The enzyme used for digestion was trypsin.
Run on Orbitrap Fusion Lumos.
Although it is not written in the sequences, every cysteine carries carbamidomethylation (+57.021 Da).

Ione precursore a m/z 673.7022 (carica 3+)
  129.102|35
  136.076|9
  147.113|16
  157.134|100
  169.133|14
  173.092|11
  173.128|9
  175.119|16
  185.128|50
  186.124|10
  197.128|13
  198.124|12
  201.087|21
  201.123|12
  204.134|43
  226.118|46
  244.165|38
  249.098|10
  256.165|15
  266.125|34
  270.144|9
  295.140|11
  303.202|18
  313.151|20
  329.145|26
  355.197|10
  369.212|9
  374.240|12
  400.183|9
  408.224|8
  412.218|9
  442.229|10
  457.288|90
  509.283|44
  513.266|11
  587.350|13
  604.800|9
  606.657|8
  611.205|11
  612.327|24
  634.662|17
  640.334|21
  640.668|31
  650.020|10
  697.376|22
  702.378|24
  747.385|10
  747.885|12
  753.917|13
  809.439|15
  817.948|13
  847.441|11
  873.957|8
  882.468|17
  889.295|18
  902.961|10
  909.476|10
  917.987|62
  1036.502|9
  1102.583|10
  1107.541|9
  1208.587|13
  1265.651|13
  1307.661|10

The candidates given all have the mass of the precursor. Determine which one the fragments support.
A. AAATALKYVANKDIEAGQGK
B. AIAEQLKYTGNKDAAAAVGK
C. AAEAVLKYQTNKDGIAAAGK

Answer: B (AIAEQLKYTGNKDAAAAVGK). Number of matched b and y ions: 3 for A, 16 for B and 5 for C.

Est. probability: 99%
Matched peaks:
* 129.10 = y1-H2O
* 136.08 = imm(Y)
* 147.11 = y1
* 157.13 = a2
* 185.13 = b2
* 186.12 = y2-H2O
* 204.13 = y2
* 256.17 = b3
* 303.20 = y3
* 329.15 = int AEQ
* 369.21 = b7-NH3^2
* 374.24 = y4
* 442.23 = int IAEQ
* 513.27 = b5
* 587.35 = y7
* 612.33 = y18^3
* 650.02 = y19^3
* 697.38 = y14^2
* 702.38 = y8
* 753.92 = y15^2
* 809.44 = y16-NH3^2
* 817.95 = y16^2
* 873.96 = y17-NH3^2
* 882.47 = y17^2
* 909.48 = y18-NH3^2
* 917.99 = y18^2
* 1102.58 = y12
* 1265.65 = y13